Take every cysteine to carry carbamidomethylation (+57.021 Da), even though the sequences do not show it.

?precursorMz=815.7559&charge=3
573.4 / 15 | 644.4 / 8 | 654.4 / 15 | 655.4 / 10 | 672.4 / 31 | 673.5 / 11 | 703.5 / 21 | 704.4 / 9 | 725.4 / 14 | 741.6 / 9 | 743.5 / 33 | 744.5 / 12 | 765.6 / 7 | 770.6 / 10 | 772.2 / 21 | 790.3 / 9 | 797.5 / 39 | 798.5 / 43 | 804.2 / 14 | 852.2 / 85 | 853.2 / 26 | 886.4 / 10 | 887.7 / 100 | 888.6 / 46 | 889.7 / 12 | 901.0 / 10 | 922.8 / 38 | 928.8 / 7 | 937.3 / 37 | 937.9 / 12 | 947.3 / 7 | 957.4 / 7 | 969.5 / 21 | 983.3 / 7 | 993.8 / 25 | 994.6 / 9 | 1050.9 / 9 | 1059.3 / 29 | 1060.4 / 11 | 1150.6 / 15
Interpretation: GTAVMLVAPSAGMEEIANPFLQAK
Reliability: 0.90
Close rivals: none close
Theoretical neutral mass: 2444.2444 Da
Precursor mass error: +0.6 ppm
Share of listed intensity explained: 50%
Backbone bonds with an ion: 5 of 23
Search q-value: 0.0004
Neutral mass: 2444.246 Da
Interpreted peaks:
- 573.4: b6
- 644.4: a7
- 654.4: b7-18
- 672.4: b7
- 673.5: b7 M+1
- 703.5: y6
- 704.4: y6 M+1
- 725.4: b8-18
- 743.5: b8
- 744.5: b8 M+1
- 770.6: b16-18^2+
- 852.2: y16^2+
- 887.7: y17^2+
- 937.3: y18^2+
- 1059.3: y20^2+

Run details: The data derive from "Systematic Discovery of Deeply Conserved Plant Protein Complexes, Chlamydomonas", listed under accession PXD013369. The biological material was derived from Chlamydomonas reinhardtii. The sample: run type: fraction series; strain: UTEX 2337 (cell wall-less); material: whole cells; extract: nuclear extract (CelLytic PN kit); method: size exclusion fractionation (BioSep-SEC-s4000), Orbitrap Fusion; fraction: 27. Digestion protease: trypsin. Fragments were measured at unit resolution, so match them within 0.5 m/z.